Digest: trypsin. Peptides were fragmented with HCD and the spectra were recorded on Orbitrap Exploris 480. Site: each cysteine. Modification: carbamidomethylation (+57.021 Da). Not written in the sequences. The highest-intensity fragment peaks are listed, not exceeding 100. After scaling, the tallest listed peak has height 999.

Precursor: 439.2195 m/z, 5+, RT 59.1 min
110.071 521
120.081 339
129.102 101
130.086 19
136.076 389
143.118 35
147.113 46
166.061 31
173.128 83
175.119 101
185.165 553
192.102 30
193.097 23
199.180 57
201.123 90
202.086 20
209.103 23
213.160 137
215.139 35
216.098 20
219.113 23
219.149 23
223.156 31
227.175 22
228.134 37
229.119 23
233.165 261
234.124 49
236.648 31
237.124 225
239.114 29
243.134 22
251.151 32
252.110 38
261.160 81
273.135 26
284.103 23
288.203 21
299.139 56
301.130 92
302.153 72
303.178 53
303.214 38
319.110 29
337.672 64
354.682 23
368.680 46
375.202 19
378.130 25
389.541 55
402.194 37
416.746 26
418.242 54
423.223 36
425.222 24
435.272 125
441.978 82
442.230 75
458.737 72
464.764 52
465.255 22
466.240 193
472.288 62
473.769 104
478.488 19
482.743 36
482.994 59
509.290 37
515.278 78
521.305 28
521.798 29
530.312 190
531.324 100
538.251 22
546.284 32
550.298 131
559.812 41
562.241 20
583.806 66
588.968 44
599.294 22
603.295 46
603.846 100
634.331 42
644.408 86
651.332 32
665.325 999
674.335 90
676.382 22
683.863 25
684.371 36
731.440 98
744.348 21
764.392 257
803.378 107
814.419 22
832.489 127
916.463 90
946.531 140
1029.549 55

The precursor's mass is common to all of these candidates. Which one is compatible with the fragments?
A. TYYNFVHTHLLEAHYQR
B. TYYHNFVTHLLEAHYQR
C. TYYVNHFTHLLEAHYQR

Option B, TYYHNFVTHLLEAHYQR. Matched b and y fragment ions: 18 for A, 20 for B and 18 for C.

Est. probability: 99%
Labelled peaks:
* 110.071 = immonium H
* 120.081 = immonium F
* 136.076 = immonium Y
* 175.119 = y1
* 237.124 = a2
* 302.153 = y4++
* 303.178 = y2
* 337.672 = y5++
* 389.541 = y9+++
* 402.194 = y6++
* 423.223 = y10+++
* 458.737 = y7++
* 466.240 = y3
* 515.278 = y8++
* 562.241 = int YHNF
* 583.806 = y9++
* 588.968 = y14+++
* 603.295 = y4
* 634.331 = y10++
* 674.335 = y5
* 683.863 = y11++
* 684.371 = y11++ M+1
* 803.378 = y6
* 814.419 = y13++
* 916.463 = y7
* 1029.549 = y8